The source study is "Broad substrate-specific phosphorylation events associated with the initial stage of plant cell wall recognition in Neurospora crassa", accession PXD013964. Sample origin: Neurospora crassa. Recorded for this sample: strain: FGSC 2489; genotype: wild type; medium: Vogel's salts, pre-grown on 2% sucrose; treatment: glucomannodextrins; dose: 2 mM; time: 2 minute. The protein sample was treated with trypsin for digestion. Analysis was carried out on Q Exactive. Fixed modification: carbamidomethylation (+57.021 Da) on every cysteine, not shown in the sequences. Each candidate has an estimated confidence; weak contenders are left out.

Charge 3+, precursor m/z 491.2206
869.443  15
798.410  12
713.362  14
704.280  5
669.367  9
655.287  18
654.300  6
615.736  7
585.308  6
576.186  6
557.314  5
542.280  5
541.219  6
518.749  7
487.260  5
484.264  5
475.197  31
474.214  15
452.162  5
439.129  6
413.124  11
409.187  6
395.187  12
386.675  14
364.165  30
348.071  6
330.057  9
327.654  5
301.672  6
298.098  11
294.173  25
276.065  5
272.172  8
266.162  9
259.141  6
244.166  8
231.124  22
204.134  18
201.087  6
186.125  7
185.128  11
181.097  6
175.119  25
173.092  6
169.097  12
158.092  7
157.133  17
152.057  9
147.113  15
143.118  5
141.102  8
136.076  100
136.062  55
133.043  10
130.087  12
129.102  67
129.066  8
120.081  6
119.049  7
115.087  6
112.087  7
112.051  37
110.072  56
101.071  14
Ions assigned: 136.076 imm Y, 129.102 y1-H2O, 110.072 imm H, 475.197 y4-NH3, 364.165 y3, 655.287 y5, 204.134 y2, 474.214 y4-H2O, 147.113 y1, 101.071 imm Q, 130.087 y1-NH3, 413.124 internal-HCD, 133.043 imm C(cam), 615.736 y9++, 186.125 y2-H2O, 576.186 internal-HCDY, 409.187 b6++, 541.219 internal-KHCD, 654.300 b5, 439.129 internal-CDY, 452.162 internal-YQC, 327.654 b5++
Peptide: IKHCDYYQCGK (99%)
PTMs: only the fixed ones | Monoisotopic mass: 1470.6384 Da | Precursor error: +1.1 ppm | Cleavages seen: 6 of 10 | Species: Neurospora crassa | Stretches of unproven order: I1-K2, H3-D5, Y7-Q8